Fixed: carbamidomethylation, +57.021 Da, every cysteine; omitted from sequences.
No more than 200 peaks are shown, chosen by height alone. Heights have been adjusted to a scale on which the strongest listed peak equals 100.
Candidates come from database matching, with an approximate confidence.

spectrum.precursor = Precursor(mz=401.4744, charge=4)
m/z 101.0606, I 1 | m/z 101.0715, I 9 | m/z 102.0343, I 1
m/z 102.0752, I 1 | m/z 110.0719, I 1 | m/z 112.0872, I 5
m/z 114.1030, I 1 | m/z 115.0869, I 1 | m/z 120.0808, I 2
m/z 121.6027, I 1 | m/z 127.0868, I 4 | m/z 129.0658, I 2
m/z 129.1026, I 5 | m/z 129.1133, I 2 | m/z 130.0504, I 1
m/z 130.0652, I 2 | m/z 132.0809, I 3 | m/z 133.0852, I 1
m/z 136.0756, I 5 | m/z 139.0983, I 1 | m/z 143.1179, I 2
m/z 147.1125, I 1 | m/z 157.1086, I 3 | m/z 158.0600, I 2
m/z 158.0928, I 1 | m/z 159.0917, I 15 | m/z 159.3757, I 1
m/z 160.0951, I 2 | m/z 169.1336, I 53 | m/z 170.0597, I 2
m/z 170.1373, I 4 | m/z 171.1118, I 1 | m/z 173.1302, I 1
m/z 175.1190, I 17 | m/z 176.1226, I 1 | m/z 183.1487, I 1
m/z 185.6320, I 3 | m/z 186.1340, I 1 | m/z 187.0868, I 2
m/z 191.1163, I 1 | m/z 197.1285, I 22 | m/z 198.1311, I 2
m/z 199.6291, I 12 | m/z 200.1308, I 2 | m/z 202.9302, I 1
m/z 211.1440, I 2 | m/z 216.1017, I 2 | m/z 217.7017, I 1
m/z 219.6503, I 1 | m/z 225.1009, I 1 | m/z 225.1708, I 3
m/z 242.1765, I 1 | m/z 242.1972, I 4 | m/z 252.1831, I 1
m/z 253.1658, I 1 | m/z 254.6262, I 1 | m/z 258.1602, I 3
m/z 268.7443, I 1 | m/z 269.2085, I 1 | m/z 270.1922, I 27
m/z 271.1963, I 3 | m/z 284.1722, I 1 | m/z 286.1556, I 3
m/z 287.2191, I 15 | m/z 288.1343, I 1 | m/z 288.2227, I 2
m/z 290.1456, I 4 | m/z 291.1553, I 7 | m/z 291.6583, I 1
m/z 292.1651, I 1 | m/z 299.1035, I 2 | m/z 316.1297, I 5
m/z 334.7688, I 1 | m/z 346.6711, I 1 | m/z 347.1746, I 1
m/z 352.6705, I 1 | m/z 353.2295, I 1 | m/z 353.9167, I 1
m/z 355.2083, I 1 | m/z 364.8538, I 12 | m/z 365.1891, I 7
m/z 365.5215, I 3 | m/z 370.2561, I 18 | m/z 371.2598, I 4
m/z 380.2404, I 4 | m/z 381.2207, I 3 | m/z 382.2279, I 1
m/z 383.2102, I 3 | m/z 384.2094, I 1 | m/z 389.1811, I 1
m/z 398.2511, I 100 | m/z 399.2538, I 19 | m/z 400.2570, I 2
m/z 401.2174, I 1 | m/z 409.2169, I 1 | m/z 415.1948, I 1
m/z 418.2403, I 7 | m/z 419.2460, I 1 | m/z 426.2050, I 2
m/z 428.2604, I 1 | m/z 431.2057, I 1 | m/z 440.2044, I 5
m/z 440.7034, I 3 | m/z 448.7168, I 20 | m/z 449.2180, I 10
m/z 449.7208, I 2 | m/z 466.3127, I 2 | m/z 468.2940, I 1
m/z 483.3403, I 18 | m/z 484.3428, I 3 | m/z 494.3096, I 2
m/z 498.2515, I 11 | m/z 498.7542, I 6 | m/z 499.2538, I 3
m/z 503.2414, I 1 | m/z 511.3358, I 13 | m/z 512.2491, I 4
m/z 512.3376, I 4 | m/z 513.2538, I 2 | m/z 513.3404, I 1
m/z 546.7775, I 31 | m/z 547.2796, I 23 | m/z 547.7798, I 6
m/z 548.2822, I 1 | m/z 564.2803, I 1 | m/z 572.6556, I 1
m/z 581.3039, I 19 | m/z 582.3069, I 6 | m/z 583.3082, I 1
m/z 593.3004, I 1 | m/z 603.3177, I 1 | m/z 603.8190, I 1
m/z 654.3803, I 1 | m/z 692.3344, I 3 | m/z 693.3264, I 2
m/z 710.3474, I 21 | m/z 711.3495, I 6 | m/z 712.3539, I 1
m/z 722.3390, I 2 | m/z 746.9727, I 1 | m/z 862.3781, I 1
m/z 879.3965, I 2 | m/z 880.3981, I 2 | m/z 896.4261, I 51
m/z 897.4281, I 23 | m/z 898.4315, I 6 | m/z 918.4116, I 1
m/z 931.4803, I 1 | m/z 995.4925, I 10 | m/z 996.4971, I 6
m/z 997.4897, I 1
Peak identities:
101.0715 → imm(Q)
102.0752 → imm(Q) 13C
112.0872 → imm(R-17)
127.0868 → b2-17(2+)
129.1133 → a1
136.0756 → imm(Y)
157.1086 → y1-18
158.0928 → y1-17
159.0917 → imm(W)
160.0951 → imm(W) 13C
169.1336 → int PV-28
170.1373 → int PV-28 13C
175.1190 → y1
176.1226 → y1 13C
183.1487 → int LP-28
191.1163 → b3-17(2+)
197.1285 → int PV
198.1311 → int PV 13C
199.6291 → b3(2+)
200.1308 → b3(2+) 13C
211.1440 → int LP
242.1972 → a2
252.1831 → b2-18
253.1658 → b2-17
258.1602 → int VW-28
270.1922 → b2
271.1963 → b2 13C
286.1556 → int VW
288.1343 → int WE-28
290.1456 → y2
291.1553 → y4(2+)
291.6583 → y4(2+) 13C
292.1651 → int YK
316.1297 → int WE
346.6711 → y5-18(2+)
347.1746 → y5-18(2+) 13C
364.8538 → y8(3+)
365.1891 → y8(3+) 13C
365.5215 → y8(3+) 13C2
370.2561 → a3
371.2598 → a3 13C
380.2404 → b3-18
381.2207 → b3-17
382.2279 → b3-17 13C
383.2102 → int PVW
398.2511 → b3
399.2538 → b3 13C
400.2570 → b3 13C2
415.1948 → int VWE
418.2403 → y3
419.2460 → y3 13C
440.2044 → y6-17(2+)
440.7034 → y6-17(2+) 13C
448.7168 → y6(2+)
449.2180 → y6(2+) 13C
449.7208 → y6(2+) 13C2
483.3403 → a4
484.3428 → a4 13C
494.3096 → b4-17
498.2515 → y7(2+)
498.7542 → y7(2+) 13C
499.2538 → y7(2+) 13C2
511.3358 → b4
512.2491 → int PVWE
512.3376 → b4 13C
513.2538 → int PVWE 13C
513.3404 → b4 13C2
546.7775 → y8(2+)
547.2796 → y8(2+) 13C
547.7798 → y8(2+) 13C2
548.2822 → y8(2+) 13C3
564.2803 → y4-17
581.3039 → y4
582.3069 → y4 13C
583.3082 → y4 13C2
603.3177 → y9(2+)
692.3344 → y5-18
693.3264 → y5-17
710.3474 → y5
711.3495 → y5 13C
712.3539 → y5 13C2
879.3965 → y6-17
880.3981 → y6-17 13C
896.4261 → y6
897.4281 → y6 13C
898.4315 → y6 13C2
995.4925 → y7
996.4971 → y7 13C
Plausible peptides:
  RLQLPVWEYKDR	near certain
Calculated monoisotopic mass: 1601.8678 Da | Error: +0.4 ppm | Share of listed intensity explained: 90% | Taxon: Homo sapiens | Observed mass: 1601.868 Da

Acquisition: In terms of species, the sample is from Homo sapiens. Experimental condition: strain: HEK293T; medium: DMEM with 10% fetal calf serum and 2 mM glutamine; method: Q Exactive, HCD, label-free. Digestion enzyme: trypsin. Fragmented by HCD.